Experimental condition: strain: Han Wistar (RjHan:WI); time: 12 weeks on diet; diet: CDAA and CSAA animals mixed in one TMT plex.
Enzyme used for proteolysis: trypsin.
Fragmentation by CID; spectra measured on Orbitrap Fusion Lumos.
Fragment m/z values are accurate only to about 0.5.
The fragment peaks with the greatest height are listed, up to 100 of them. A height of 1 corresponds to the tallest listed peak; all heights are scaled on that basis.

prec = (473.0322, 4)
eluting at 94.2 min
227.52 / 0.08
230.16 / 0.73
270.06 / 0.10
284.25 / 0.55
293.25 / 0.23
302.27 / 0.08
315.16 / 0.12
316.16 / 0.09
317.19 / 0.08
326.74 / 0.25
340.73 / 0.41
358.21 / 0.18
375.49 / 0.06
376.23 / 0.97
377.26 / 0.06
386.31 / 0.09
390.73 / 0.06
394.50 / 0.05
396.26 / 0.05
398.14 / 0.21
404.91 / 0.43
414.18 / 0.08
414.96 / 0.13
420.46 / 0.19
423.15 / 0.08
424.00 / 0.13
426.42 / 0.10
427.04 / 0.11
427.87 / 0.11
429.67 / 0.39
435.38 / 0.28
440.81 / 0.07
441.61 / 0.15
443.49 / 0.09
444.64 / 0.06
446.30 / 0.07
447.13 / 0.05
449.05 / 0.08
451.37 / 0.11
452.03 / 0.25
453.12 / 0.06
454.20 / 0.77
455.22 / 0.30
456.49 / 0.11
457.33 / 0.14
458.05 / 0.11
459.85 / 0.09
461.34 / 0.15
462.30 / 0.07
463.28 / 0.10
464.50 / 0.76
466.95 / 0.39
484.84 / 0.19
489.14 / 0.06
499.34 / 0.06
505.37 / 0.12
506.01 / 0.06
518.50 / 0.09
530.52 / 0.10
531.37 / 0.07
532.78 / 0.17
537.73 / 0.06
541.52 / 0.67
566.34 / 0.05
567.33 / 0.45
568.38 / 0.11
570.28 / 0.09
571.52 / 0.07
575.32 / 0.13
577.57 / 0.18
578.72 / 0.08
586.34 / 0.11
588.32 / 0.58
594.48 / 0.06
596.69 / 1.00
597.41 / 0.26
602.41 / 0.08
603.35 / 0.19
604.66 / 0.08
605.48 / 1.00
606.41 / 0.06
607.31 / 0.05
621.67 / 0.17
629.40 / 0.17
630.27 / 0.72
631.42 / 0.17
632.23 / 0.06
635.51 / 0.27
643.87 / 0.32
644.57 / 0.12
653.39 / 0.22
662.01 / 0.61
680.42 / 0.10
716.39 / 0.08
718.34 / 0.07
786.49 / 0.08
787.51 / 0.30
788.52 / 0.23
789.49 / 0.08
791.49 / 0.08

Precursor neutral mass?
From (m/z − 1.00728) × 4 we get 1888.100 Da.

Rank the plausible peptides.
1. (tmt)-SHLLQLNNHQVK(tmt), firm

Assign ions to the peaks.
b3 2+ (284.25), b4 2+ (340.73), y1 (376.23), y1 13C (377.26), b5 2+ (404.91), b9 3+ (429.67), b2 (454.20), b2 13C (455.22), b6 2+ (461.34), y6 2+ (484.84), b7 2+ (518.50), y7 2+ (541.52), b3 (567.33), b3 13C (568.38), b8 2+ (575.32), y3 (603.35), y8 2+ (605.48), b9 2+ (643.87), y9 2+ (662.01), b4 (680.42), b5-NH3 (791.49)

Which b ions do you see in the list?
b2, b3, b4, b5, b6, b7, b8 and b9.

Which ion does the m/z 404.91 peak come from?
Ion: b5 2+. m/z: 404.91. Corresponds to the first 5 residues (SHLLQ), charge 2+.

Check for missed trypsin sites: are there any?
Missed cleavages: none.

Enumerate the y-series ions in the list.
y1, y3, y6, y7, y8 and y9.